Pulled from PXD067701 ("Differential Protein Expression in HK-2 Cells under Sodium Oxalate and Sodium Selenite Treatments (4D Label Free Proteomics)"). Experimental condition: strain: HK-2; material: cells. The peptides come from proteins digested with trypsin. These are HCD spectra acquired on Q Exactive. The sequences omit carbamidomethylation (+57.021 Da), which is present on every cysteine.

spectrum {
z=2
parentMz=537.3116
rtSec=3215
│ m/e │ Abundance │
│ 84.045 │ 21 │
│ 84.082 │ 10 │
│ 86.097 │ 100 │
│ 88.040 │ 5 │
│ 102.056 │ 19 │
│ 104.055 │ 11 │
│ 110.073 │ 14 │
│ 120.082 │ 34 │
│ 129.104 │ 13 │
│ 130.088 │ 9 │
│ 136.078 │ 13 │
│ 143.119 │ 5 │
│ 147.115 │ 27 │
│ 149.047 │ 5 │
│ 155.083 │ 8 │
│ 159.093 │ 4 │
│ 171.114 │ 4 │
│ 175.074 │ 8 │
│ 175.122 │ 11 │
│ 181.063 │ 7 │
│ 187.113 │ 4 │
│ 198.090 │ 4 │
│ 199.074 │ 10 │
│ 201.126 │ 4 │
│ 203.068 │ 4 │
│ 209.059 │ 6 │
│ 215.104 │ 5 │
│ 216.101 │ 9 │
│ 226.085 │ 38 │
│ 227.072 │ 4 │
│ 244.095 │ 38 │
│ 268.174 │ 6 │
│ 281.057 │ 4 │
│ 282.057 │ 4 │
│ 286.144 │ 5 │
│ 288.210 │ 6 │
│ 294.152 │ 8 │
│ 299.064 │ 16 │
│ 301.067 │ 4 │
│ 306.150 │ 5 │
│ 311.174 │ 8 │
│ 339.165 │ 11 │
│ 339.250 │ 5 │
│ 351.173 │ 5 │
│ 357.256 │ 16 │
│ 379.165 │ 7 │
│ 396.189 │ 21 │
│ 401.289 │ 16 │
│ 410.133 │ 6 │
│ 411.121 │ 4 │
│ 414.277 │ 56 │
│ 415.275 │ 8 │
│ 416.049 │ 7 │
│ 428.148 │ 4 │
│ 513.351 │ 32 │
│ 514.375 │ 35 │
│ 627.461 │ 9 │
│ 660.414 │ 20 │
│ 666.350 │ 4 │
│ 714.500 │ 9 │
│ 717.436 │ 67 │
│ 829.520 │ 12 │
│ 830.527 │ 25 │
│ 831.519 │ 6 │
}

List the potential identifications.
ENLGFVGPLK (0.99)

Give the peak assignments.
84.045 → immonium E-H2O
84.082 → immonium K-NH3
86.097 → immonium L/I
102.056 → a1
120.082 → immonium F
129.104 → y1-H2O
130.088 → y1-NH3
143.119 → internal LG-CO
147.115 → y1
155.083 → internal GP
171.114 → internal LG
216.101 → a2
226.085 → b2-H2O
227.072 → b2-NH3
244.095 → b2
339.165 → b3-H2O
357.256 → y3
396.189 → b4-H2O
414.277 → y4
513.351 → y5
660.414 → y6
717.436 → y7
830.527 → y8

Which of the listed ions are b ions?
b2.